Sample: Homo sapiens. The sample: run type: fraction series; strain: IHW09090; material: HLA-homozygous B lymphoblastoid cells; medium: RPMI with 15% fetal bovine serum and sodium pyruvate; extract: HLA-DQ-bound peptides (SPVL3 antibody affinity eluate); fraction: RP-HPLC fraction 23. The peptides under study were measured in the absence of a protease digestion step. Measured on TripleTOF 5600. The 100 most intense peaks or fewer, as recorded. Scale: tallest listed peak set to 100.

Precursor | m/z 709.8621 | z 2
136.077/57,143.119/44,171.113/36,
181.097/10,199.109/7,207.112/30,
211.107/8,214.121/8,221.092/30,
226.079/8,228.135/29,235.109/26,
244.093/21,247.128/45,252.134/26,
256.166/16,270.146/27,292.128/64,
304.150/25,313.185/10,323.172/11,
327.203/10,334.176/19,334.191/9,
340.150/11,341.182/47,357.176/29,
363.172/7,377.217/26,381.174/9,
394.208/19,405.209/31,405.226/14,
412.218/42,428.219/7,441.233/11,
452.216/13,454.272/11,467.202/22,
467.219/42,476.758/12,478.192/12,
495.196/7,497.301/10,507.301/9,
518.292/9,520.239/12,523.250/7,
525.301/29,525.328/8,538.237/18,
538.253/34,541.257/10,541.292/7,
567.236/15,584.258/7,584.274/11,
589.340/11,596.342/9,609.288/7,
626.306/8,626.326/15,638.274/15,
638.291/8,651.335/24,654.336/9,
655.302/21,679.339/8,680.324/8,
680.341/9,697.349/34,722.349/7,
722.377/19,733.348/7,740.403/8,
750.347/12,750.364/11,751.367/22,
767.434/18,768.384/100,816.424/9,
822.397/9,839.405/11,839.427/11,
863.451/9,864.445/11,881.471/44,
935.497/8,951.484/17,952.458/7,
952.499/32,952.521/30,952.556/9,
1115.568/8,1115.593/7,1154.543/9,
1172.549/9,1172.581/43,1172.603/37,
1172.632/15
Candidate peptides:
- INEPTAAAIAYGLD: 75%
- INEPTAAALAYGLD: 20%
The sequence fits with Ile and with Leu.
Peak labels (first sequence):
247.128,y2
304.150,y3
467.219,y4
538.253,y5
651.335,y6
722.377,y7
864.445,y9
228.135,b2
357.176,b3
626.306,b6
697.349,b7
768.384,b8
881.471,b9
952.499,b10
1115.568,b11
1172.603,b12
520.239,y5-H2O
211.107,b2-NH3
340.150,b3-NH3
609.288,b6-NH3
679.339,b7-H2O
680.324,b7-NH3
750.364,b8-H2O
751.367,b8-NH3
863.451,b9-H2O
935.497,b10-NH3
252.134,PTA-H2O internal
256.166,AAI internal
270.146,PTA internal
292.128,AYG internal
327.203,AAAI internal
334.176,YGL internal
341.182,PTAA internal
412.218,PTAAA internal
525.301,PTAAAI internal
136.077,Y immonium